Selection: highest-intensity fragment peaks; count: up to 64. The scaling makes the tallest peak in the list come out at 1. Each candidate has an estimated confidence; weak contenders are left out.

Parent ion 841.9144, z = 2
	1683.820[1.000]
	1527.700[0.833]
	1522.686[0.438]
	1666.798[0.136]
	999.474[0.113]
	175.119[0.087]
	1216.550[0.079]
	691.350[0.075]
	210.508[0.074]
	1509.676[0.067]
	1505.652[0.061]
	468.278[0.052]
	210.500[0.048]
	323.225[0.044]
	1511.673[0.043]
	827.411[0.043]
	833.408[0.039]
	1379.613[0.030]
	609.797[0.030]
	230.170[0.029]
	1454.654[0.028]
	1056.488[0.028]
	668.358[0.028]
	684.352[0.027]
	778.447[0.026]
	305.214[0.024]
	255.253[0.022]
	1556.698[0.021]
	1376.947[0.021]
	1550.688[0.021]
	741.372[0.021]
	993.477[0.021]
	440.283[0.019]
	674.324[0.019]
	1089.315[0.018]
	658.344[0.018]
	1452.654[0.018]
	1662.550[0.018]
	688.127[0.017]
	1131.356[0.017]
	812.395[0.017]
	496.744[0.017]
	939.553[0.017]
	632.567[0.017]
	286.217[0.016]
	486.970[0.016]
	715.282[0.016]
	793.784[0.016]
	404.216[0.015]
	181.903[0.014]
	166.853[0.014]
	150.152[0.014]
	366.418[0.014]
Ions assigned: 999.474 -> y9+, 175.119 -> y1+, 691.350 -> y6+, 468.278 -> b1+, 684.352 -> b3+, 305.214 -> cleaved tag, 741.372 -> b4+, 440.283 -> a1+, 674.324 -> y6-NH3+, 496.744 -> b6++
Ranked matches: {"(+304.21)-YSEGNHGPAQYR": "fairly confident"}
Molecular formula: C67[13C]7H108N20[15N]2O23
Error: +0.5 ppm
Intensity explained: 11%
Bonds covered: 5 of 11
Observed mass: 1681.814 Da

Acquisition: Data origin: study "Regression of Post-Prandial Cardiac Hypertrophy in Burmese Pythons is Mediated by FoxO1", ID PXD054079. Species: Python bivittatus. Cleavage enzyme: trypsin. The instrument in this experiment was Q Exactive HF-X. Charge deconvolution was applied to those fragments whose charge was readable.